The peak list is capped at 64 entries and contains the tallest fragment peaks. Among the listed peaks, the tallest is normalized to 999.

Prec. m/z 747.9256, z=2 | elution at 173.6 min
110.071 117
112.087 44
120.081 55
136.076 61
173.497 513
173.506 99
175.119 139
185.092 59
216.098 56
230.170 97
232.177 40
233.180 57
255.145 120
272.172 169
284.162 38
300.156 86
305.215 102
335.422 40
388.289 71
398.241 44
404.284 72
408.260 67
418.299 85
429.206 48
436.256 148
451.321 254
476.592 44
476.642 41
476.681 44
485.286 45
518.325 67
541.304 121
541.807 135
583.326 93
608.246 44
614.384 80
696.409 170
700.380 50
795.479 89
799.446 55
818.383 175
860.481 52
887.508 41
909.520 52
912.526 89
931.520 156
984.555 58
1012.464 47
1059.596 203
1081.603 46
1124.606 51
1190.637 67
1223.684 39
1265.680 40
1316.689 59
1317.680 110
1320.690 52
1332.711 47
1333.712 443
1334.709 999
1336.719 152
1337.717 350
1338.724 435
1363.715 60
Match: (tmtpro)-MFIVNTNVPR
Certainty: high
PTMs: a TMTpro tag on the N-terminus
Monoisotopic mass: 1493.8349 Da
Mass error: +1.2 ppm
Organism: Mus musculus
Termini: one end was not made by the enzyme
Interpreted peaks: 1059.596 (y9), 696.409 (b3), 272.172 (y2), 436.256 (b1), 175.119 (y1), 255.145 (y2-NH3), 305.215 (intact tag), 583.326 (b2), 912.526 (y8), 795.479 (b4), 408.260 (a1), 799.446 (y7), 120.081 (F immonium), 909.520 (b5), 1124.606 (b7), 700.380 (y6), 485.286 (y4), 112.087 (R-NH3 immonium), 1223.684 (b8)

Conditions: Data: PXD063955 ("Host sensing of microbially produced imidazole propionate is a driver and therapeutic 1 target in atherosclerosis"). This sample is of Mus musculus origin. The proteins were cleaved with trypsin. MS/MS on Orbitrap Fusion, fragmentation by HCD.